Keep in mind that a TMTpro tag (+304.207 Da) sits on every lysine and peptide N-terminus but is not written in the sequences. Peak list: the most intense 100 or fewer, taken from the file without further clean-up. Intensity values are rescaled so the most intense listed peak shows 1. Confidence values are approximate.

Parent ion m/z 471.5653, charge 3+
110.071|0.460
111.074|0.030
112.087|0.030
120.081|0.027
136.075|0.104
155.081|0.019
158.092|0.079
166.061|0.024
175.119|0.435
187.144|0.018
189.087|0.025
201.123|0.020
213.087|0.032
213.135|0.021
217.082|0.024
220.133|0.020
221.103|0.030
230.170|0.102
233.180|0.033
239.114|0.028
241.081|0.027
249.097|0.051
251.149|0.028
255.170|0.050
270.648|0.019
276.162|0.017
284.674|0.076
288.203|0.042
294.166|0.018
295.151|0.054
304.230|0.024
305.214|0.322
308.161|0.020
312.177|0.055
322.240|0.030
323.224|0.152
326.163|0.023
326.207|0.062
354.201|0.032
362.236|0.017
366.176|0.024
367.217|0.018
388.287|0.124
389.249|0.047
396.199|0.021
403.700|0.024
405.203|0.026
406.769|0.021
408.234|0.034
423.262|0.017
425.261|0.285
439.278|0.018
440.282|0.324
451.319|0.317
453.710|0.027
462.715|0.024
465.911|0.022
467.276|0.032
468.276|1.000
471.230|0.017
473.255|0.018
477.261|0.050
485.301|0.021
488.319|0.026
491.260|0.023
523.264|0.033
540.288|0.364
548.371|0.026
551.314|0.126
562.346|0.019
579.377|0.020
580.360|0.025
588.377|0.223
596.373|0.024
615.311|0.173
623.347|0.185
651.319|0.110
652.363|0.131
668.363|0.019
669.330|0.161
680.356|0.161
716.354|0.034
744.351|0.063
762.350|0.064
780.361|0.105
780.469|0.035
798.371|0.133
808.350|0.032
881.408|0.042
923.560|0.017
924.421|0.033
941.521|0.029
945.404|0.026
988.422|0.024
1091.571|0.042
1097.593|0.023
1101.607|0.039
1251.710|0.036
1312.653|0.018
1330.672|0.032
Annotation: 175.119 y(1) | 312.177 y(2) | 425.261 y(3) | 213.135 y(3)(2+) | 540.288 y(4) | 270.648 y(4)(2+) | 669.330 y(5) | 798.371 y(6) | 945.404 y(7) | 468.276 b(1) | 615.311 b(2) | 744.351 b(3) | 988.422 b(5) | 158.092 y(1)-NH3 | 294.166 y(2)-H2O | 295.151 y(2)-NH3 | 408.234 y(3)-NH3 | 523.264 y(4)-NH3 | 651.319 y(5)-H2O | 326.163 y(5)-H2O(2+) | 780.361 y(6)-H2O | 881.408 y(7)-CH4SO | 551.314 b(2)-CH4SO | 680.356 b(3)-CH4SO | 924.421 b(5)-CH4SO | 440.282 a(1) | 716.354 a(3) | 251.149 internal LH | 366.176 internal DLH | 110.071 immonium H | 112.087 immonium R-NH3 | 136.075 immonium Y | 305.214 cleaved tag | 111.074 immonium H+i
Peptide: YM[+15.9949]EEDLHR
Match probability: 0.99
Other candidates: none
Calculated mass: 1411.6727 Da
Mass error: +1.0 ppm
Bonds covered: 7 of 7
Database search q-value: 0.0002
Source protein: Golgin subfamily A member 5 (Golga5, Q9QYE6)
Residues: 542-549
Species: Mus musculus

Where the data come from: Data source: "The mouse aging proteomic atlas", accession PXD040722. The sample analysed here came from Mus musculus. Conditions of this sample: strain: C57BL/6J; genotype: wild type; mixed in run: ages 6, 15, 24 and 30 months. Peptides were generated by digestion with trypsin. Tandem mass spectra were obtained on Orbitrap Fusion Lumos.